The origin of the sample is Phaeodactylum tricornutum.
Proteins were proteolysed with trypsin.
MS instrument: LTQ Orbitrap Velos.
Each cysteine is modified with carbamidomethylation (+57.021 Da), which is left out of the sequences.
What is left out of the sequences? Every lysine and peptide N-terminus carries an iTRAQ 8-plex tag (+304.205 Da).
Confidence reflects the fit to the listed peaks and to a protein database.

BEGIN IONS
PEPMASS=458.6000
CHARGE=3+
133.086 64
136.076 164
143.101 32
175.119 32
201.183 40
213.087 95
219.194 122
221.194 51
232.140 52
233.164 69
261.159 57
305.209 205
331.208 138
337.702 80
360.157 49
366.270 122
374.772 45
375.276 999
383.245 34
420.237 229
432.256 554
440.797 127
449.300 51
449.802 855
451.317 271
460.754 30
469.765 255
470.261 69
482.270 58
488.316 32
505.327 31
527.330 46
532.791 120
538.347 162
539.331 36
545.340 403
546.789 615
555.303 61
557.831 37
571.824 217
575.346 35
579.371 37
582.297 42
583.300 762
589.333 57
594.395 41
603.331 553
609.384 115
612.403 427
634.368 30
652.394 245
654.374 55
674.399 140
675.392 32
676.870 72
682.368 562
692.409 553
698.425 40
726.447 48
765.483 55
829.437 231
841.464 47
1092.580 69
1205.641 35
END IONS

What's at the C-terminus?
Arginine [R].

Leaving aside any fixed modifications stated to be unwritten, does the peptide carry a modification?
No modification to report.

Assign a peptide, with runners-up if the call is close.
1. DYVFLTVGR [good]

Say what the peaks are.
ion	m/z
immonium Y	136.076
y1	175.119
y2	232.140
y3	331.208
y6-H2O 2+	337.702
b1	420.237
y4	432.256
y5-H2O	527.330
y5	545.340
a2	555.303
b2	583.300
a3	654.374
y6-H2O	674.399
b3	682.368
y6	692.409
b4	829.437

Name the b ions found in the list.
b1, b2, b3 and b4.